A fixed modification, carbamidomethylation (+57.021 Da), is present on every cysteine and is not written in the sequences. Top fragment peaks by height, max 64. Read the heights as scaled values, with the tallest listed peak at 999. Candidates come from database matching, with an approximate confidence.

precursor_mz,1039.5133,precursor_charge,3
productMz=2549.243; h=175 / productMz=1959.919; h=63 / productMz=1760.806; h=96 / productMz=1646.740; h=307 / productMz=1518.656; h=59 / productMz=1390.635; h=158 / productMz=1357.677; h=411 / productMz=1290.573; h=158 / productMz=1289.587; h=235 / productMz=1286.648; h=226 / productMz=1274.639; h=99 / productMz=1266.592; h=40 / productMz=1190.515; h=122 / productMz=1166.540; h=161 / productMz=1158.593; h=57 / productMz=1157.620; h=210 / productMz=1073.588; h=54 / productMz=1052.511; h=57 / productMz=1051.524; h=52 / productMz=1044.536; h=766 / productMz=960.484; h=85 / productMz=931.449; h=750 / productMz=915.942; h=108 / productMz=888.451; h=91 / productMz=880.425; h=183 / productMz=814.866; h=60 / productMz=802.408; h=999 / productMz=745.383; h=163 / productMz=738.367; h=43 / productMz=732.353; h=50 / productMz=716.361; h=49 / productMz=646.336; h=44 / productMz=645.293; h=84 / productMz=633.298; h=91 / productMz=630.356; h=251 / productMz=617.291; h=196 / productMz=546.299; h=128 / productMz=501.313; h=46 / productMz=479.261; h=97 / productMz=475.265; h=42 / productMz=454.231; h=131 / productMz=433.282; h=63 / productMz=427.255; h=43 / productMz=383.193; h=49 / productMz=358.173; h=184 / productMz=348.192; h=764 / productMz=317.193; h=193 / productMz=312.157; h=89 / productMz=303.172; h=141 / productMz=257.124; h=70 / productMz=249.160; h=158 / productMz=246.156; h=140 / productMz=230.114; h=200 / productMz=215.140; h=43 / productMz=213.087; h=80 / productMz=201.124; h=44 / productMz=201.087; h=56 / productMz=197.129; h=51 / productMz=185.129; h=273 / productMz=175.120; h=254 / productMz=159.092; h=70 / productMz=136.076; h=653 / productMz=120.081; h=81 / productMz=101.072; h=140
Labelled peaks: 175.120 y1 +R, 246.156 y2 +A, 317.193 y3 +A, 501.313 y5 +AL, 630.356 y6 +E, 745.383 y7 +D, 802.408 y8 +G, 931.449 y9 +E, 1044.536 y10 +L, 1157.620 y11 +I, 1286.648 y12 +E, 1357.677 y13 +A, 716.361 b6, 1190.515 b10, 1289.587 b11 +V, 645.293 b11²⁺, 1390.635 b12 +T, 1646.740 b14 +QQ, 880.425 b15²⁺ +I, 915.942 b16²⁺ +A, 1959.919 b17 +E, 814.866 b14-H2O²⁺, 185.129 int. IA, 197.129 int. TL-H2O, 201.087 int. AE, 201.124 int. VT, 215.140 int. TL, 230.114 int. TQ, 257.124 int. QQ, 358.173 int. TQQ, 427.255 int. IAEI, 101.072 imm(Q)
What it could be:
1) STLEERDTEEVTQQIAEILEGDEALAAR, confident, 98%
Modified residues: none | Error: +0.8 ppm | Matched intensity: 62% | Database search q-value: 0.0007 | Source protein: Nucleolar protein 56 (Tb08.10J17.600, Q580Z5) | Taxon: Trypanosoma brucei

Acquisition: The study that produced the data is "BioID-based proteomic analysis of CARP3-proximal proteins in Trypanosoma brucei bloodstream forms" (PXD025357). Sample: Trypanosoma brucei. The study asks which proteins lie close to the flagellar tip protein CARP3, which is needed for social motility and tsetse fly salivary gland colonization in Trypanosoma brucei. The digestion used trypsin. Mass spectrometer used: Q Exactive. Note that fragments of known charge are reported as if singly charged.